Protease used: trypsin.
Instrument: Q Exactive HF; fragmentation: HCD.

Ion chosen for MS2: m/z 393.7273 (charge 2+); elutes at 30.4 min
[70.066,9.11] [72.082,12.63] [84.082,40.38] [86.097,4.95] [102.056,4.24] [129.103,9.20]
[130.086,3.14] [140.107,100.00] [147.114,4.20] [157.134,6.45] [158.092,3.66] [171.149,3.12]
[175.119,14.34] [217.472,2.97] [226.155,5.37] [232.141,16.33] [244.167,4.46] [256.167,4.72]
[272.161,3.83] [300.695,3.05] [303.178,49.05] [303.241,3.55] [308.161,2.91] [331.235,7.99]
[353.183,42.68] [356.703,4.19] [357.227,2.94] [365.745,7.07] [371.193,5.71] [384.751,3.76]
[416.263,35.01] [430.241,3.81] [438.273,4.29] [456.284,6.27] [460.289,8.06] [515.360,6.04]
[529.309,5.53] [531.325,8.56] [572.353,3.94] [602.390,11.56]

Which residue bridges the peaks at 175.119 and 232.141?
Subtraction gives 57.022, which matches the residue mass of glycine (G) (57.021).

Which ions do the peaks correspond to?
y1+ +R 175.12; y2+ +G 232.14; y3+ +A 303.18; y4+ +I 416.26; y5++ +K(prop) 300.70; b3+ +EGK(prop) 371.19; y1-NH3+ 158.09; b3-H2O+ 353.18; a1+ 102.06; immonium L/I 86.10

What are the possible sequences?
EGK(prop)IAGR [90%]

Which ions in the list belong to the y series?
y1, y2, y3, y4 and y5.

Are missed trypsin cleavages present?
None were missed.

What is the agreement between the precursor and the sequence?
The error is +0.6 ppm, given a calculated m/z of 393.7271.

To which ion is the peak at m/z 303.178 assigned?
m/z 303.178 is y3+: the last 3 residues (AGR), charge 1+.